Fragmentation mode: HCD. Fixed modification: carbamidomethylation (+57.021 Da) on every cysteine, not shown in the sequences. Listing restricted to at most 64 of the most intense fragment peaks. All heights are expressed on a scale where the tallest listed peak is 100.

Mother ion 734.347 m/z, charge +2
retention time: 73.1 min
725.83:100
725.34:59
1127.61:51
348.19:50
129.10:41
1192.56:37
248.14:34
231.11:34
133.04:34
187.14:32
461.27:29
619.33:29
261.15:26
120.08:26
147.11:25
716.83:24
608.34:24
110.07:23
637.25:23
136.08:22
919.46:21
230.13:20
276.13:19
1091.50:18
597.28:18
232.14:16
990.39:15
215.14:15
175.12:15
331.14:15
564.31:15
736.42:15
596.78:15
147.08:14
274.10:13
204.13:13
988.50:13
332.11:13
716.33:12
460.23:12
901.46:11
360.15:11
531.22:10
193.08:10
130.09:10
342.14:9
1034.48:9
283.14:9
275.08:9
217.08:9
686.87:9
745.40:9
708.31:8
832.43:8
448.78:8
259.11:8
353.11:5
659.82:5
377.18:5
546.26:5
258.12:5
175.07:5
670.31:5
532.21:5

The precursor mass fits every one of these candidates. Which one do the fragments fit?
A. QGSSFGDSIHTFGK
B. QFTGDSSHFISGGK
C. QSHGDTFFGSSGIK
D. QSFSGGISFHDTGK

Answer: B, QFTGDSSHFISGGK. Count the b and y ions that match: 4 for A, 18 for B, 3 for C and 3 for D.

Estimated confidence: 0.99
Labelled peaks: parent-NH3(2+) (725.83), parent-H2O(2+) (725.34), y4 (348.19), y1-H2O (129.10), y12 (1192.56), a2 (248.14), y5 (461.27), y3 (261.15), immonium F (120.08), y1 (147.11), y6 (608.34), immonium H (110.07), y9 (919.46), b2 (276.13), y11 (1091.50), y12(2+) M+1 (597.28), b9-NH3 (990.39), y12(2+) (596.78), SS-CO internal (147.08), TGD internal (274.10), y2 (204.13), y9(2+) (460.23), b3-NH3 (360.15), b5-H2O (531.22), y1-NH3 (130.09), y10 (1034.48), y7 (745.40), y8 (832.43), b2-NH3 (259.11), b3 (377.18), y11(2+) (546.26), b2-H2O (258.12), SS internal (175.07), y13(2+) (670.31)